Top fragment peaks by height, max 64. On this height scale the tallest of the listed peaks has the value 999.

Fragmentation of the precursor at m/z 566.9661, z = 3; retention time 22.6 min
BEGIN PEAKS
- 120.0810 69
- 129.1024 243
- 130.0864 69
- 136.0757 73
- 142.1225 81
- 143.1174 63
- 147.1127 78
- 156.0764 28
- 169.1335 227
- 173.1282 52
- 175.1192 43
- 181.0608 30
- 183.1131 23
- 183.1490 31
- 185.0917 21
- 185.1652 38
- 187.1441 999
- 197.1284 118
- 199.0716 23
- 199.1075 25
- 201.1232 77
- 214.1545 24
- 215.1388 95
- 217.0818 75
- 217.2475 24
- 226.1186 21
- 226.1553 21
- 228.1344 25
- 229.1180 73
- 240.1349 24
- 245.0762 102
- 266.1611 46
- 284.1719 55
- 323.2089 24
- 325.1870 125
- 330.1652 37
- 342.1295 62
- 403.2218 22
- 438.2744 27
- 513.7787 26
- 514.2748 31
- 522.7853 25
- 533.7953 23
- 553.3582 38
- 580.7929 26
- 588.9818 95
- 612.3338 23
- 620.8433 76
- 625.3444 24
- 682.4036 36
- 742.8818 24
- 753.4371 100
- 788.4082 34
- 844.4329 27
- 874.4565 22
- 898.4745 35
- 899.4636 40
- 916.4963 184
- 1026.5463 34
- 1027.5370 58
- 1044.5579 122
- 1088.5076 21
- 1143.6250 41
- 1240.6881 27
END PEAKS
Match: TIDEPVQYAERIHK
Confidence in the match: 99%
PTMs: none; Matched intensity: 72%; Cleavage: one end was not made by the enzyme; Order taken from the database: T1-I2, R11-I12
Annotated peaks: 129.10 y1-18, 130.09 y1-17, 136.08 imm. Y, 147.11 y1, 187.14 a2, 197.13 b2-18, 201.12 internal ID-28, 215.14 b2, 217.08 internal DE-28, 228.13 internal VQ, 229.12 internal ID, 245.08 internal DE, 266.16 y2-18, 284.17 y2, 325.19 internal PVQ, 330.17 b3, 342.13 internal DEP, 513.78 y8-18^2+, 514.27 y8-17^2+, 522.79 y8^2+, 553.36 y4, 612.33 y10-17^2+, 620.84 y10^2+, 682.40 y5, 742.88 y12^2+, 753.44 y6, 899.46 y7-17, 916.50 y7, 1026.55 y8-18, 1027.54 y8-17, 1044.56 y8, 1143.63 y9, 1240.69 y10

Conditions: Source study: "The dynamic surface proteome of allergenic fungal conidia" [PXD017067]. Recorded for this sample: organism: Alternaria alternata; material: resting conidia. Protease for the digest: trypsin. Recorded on Q Exactive.